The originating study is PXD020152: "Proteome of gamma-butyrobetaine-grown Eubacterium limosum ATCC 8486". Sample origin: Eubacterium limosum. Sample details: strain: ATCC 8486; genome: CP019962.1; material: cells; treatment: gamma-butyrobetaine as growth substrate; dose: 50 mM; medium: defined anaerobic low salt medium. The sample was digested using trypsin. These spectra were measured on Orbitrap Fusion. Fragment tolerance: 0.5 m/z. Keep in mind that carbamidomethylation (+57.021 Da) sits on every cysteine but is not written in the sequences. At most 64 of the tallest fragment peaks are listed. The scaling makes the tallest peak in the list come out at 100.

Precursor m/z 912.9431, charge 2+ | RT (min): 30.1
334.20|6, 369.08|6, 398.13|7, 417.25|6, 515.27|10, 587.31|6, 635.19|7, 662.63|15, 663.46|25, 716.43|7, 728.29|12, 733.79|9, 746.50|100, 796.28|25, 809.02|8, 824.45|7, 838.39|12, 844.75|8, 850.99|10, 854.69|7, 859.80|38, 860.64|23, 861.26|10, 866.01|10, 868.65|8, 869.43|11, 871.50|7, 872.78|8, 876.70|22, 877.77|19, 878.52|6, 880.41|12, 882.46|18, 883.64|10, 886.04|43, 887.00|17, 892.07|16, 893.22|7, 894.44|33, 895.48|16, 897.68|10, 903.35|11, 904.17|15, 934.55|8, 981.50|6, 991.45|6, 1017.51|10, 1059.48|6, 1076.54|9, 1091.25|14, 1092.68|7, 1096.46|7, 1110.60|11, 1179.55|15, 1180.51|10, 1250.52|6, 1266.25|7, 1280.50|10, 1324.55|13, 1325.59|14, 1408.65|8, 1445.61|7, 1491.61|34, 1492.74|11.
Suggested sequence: SM[Oxidation]VPSGASTGAFEAVELR [almost certain, 99%]
Mods: oxidation on M2; Error: -0.4 ppm; Matched intensity: 32%; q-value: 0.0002; Protein: Enolase (eno, A0ABT5UN85); Protein positions: 36-53; Organism: Eubacterium limosum
Interpreted peaks:
334.20	b3+
417.25	y3+
587.31	y5+
716.43	y6+
746.50	y15++
796.28	y16++
869.43	y17++
904.17	parent-H2O++
934.55	y8+
991.45	y9+
1092.68	y10+
1179.55	y11+
1180.51	y11+ isotope
1250.52	y12+
1408.65	b15+
1491.61	y15+
1492.74	y15+ isotope